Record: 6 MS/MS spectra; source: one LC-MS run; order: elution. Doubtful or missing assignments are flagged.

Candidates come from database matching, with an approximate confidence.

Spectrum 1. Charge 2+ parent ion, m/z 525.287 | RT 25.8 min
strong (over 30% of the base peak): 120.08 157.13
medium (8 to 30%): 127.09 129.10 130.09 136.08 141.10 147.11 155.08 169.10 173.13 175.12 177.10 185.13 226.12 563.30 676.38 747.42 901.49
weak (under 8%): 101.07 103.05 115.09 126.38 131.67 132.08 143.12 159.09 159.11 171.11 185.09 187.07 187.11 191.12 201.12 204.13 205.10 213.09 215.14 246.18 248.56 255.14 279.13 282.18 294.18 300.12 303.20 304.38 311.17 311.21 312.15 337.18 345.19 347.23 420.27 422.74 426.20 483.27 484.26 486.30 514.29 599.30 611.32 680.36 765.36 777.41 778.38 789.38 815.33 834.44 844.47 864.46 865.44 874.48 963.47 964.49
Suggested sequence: FGPALSETVK via the M+1 peak (0.99)
Formula: C48H77N11O15
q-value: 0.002
Observed mass: 1048.559 Da (M+1 peak)
Ions assigned: y1+ 147.11, y2+ 246.18, y3+ 347.23, y5+ 563.30, y6+ 676.38, y7+ 747.42, y8+ 844.47, y8++ 422.74, y9+ 901.49, b2+ 205.10, y1-H2O+ 129.10, y1-NH3+ 130.09, a2+ 177.10, internal GP-CO 127.09, internal PA-CO 141.10, internal GP 155.08, internal AL-CO 157.13, internal PA 169.10, internal LS-CO 173.13, internal AL 185.13, internal LS 201.12, internal GPA 226.12, internal PAL 282.18, internal PALSET 599.30, imm F 120.08

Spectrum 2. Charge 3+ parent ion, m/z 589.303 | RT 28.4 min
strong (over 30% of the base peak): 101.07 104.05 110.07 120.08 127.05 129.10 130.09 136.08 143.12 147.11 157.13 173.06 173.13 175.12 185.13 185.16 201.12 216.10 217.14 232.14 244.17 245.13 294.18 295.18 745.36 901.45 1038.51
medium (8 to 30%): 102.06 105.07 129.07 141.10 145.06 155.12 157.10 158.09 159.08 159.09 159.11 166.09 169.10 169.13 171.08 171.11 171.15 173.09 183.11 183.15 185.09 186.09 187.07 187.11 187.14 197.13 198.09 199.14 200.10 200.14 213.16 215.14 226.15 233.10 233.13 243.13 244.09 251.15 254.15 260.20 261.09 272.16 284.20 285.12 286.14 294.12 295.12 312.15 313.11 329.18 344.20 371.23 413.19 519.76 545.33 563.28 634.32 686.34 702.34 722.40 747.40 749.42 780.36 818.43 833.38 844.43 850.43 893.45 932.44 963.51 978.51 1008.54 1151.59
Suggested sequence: GDASLAVIHGVGVNQDGR via the M+1 peak (0.99)
Formula: C73H121N25O26
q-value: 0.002
Observed mass: 1764.887 Da (M+1 peak)
Ions assigned: y1+ 175.12, y2+ 232.14, y7+ 745.36, y8+ 844.43, y9+ 901.45, y10+ 1038.51, y10++ 519.76, y11+ 1151.59, b2+ 173.06, b3+ 244.09, y1-NH3+ 158.09, b4-H2O+ 313.11, a2+ 145.06, a3+ 216.10, internal ASL-H2O 254.15, internal ASL 272.16, internal LAV 284.20, internal SLAV 371.23, imm Q 101.07, imm H 110.07

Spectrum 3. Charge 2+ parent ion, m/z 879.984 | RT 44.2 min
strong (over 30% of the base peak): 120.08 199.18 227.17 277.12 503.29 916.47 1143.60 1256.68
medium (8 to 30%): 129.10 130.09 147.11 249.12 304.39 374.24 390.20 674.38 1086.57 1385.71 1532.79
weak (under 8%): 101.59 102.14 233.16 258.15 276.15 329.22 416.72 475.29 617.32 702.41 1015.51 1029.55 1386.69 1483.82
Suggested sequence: LIFELGGLP[Oxidation]ERELEK (0.75); something else (0.25)
Observed mass: 1757.953 Da
Ions assigned: y1+ 147.11, y2+ 276.15, y5+ 674.38, y7+ 916.47, y8+ 1029.55, y9+ 1086.57, y10+ 1143.60, y11+ 1256.68, y12+ 1385.71, y13+ 1532.79, b2+ 227.17, b3+ 374.24, b4+ 503.29, b13+ 1483.82, y1-H2O+ 129.10, y1-NH3+ 130.09, y2-H2O+ 258.15, a2+ 199.18, a4+ 475.29, internal FE-CO 249.12, internal FE 277.12, internal IFE 390.20, imm F 120.08

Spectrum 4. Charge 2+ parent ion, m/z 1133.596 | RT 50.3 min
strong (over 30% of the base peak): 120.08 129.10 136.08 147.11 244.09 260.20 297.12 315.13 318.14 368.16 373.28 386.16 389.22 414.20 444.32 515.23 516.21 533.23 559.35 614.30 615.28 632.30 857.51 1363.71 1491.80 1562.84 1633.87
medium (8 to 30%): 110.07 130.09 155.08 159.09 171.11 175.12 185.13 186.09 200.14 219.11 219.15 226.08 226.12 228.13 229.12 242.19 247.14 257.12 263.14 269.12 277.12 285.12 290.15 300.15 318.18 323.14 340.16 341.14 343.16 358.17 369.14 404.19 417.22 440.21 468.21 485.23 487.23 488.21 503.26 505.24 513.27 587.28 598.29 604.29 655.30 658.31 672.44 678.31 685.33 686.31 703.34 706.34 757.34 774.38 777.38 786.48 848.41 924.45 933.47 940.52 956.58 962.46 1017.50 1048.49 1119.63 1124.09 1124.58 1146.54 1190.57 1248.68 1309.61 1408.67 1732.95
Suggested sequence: ENAAFVAAKDEYVANIDAILK via the M+1 peak (0.99)
Formula: C102H161N25O33
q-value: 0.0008
Observed mass: 2265.177 Da (M+1 peak)
Ions assigned: y1+ 147.11, y2+ 260.20, y3+ 373.28, y4+ 444.32, y5+ 559.35, y7+ 786.48, y8+ 857.51, y9+ 956.58, y10+ 1119.63, y11+ 1248.68, y12+ 1363.71, y13+ 1491.80, y14+ 1562.84, y15+ 1633.87, y16+ 1732.95, y17++ 940.52, b2+ 244.09, b3+ 315.13, b4+ 386.16, b5+ 533.23, b6+ 632.30, b7+ 703.34, b8+ 774.38, b10+ 1017.50, b11+ 1146.54, b12+ 1309.61, b12++ 655.30, b13+ 1408.67, y1-H2O+ 129.10, y1-NH3+ 130.09, y2-H2O+ 242.19, b2-H2O+ 226.08, b3-H2O+ 297.12, b4-H2O+ 368.16, b4-NH3+ 369.14, b5-H2O+ 515.23, b5-NH3+ 516.21, b6-H2O+ 614.30, b6-NH3+ 615.28, b7-H2O+ 685.33, b7-NH3+ 686.31, b8-NH3+ 757.34, a4+ 358.17, a5+ 505.24, precursor-H2O++ 1124.09, precursor-NH3++ 1124.58, internal VA 171.11, internal AI 185.13, internal NA 186.09, internal AK 200.14, internal AF 219.11, internal FV-CO 219.15, internal NI 228.13, internal ID 229.12, internal FV 247.14, internal NAA 257.12, internal YV 263.14, internal AAF 290.15, internal IDA 300.15, internal AFV 318.18, internal NID 343.16, internal AAFV 389.22, internal NAAF 404.19, internal ANID 414.20, imm F 120.08, imm Y 136.08

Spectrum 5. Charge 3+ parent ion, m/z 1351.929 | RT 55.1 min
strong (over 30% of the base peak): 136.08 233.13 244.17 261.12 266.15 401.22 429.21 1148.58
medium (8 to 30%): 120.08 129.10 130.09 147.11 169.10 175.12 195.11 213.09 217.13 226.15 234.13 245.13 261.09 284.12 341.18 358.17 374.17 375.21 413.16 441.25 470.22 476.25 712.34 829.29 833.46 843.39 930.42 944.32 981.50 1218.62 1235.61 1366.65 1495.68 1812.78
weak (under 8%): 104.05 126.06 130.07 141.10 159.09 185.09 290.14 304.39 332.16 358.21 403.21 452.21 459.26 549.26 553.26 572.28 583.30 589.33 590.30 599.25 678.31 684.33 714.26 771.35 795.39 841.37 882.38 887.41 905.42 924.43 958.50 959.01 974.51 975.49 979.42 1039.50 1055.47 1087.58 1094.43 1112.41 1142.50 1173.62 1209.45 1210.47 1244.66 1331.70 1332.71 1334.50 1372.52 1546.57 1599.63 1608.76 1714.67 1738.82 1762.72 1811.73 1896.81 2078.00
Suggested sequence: YPPAPGQ[Deamidated]EWDDDWGFPDPDKELEMSPSMPFLTMPK via the M+2 peak (0.85); something else (0.15)
Formula: C185H259N39O58S3
Observed mass: 4052.765 Da (M+2 peak)
Ions assigned: y1+ 147.11, y2+ 244.17, y3+ 375.21, y4+ 476.25, y5+ 589.33, y7+ 833.46, y10+ 1148.58, y11+ 1235.61, y12+ 1366.65, y13+ 1495.68, y14+ 1608.76, y18+ 2078.00, y18++ 1039.50, b2+ 261.12, b3+ 358.17, b4+ 429.21, b8+ 841.37, b12+ 1372.52, b15+ 1762.72, y1-H2O+ 129.10, y1-NH3+ 130.09, y2-H2O+ 226.15, a2+ 233.13, a4+ 401.22, internal PA-CO 141.10, internal PA 169.10, internal SP 185.09, internal PP 195.11, internal PD 213.09, internal FP-CO 217.13, internal FP 245.13, internal EM 261.09, internal PPA 266.15, internal PGQ[Deamidated] 284.12, internal PDK 341.18, internal PFL 358.21, internal LEM 374.17, internal PGQ[Deamidated]E 413.16, internal PAPGQ[Deamidated] 452.21, internal PFLT 459.26, internal PDKE 470.22, internal PPAPGQ[Deamidated] 549.26, internal PDPDK 553.26, internal PGQ[Deamidated]EW 599.25, imm M 104.05, imm F 120.08, imm Y 136.08, imm W 159.09

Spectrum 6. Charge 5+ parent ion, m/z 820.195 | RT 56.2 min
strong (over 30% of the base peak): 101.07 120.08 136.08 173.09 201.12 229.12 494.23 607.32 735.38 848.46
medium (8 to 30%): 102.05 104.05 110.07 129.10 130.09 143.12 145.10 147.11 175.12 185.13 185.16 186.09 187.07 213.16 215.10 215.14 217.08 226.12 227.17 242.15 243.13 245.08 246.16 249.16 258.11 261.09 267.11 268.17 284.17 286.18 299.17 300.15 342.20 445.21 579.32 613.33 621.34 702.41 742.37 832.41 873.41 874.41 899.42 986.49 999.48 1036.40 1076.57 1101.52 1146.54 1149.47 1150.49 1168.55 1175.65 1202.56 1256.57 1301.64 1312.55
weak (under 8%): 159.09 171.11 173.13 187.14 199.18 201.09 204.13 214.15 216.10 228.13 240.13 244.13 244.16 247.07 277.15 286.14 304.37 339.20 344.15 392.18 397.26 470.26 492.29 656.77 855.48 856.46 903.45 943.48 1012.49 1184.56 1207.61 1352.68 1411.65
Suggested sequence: HENLIQILDMYPPDHPDFDDIYIVTDLMETDLHK via the M+1 peak (0.99)
Formula: C184H275N43O59S2
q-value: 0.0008
Observed mass: 4095.939 Da (M+1 peak)
Ions assigned: y1+ 147.11, y2+ 284.17, y3+ 397.26, y5+ 613.33, y6+ 742.37, y7+ 873.41, y8+ 986.49, y9+ 1101.52, y10+ 1202.56, y11+ 1301.64, y15++ 903.45, b2+ 267.11, b4+ 494.23, b5+ 607.32, b6+ 735.38, b7+ 848.46, b9+ 1076.57, b10+ 1207.61, y1-H2O+ 129.10, y1-NH3+ 130.09, y10-H2O+ 1184.56, b11-H2O+ 1352.68, a5+ 579.32, internal VT-CO 173.13, internal IV-CO 185.16, internal LI-CO 199.18, internal VT 201.12, internal IV 213.16, internal IQ-CO 214.15, internal TD 217.08, internal LI 227.17, internal NL 228.13, internal LD 229.12, internal IQ 242.15, internal DM 247.07, internal IY-CO 249.16, internal ME 261.09, internal IY 277.15, internal ILD 342.20, internal DIY 392.18, internal ENLI 470.26, imm Q 101.07, imm E 102.05, imm M 104.05, imm H 110.07, imm F 120.08, imm Y 136.08

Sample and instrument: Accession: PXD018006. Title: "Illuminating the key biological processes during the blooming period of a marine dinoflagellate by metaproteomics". Species: Prorocentrum donghaiense. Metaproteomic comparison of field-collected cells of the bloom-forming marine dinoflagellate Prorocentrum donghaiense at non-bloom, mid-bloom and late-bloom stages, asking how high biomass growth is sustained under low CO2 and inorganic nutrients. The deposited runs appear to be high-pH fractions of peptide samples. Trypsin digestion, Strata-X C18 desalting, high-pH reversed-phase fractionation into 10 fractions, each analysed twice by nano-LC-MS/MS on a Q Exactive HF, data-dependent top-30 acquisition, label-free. Sample details: material: cells (field phytoplankton); setting: coastal sea, dinoflagellate bloom area; extract: tryptic peptides, high-pH reversed-phase fraction. Cleavage enzyme: trypsin. The measurements used Q Exactive HF as the mass spectrometer and HCD for fragmentation.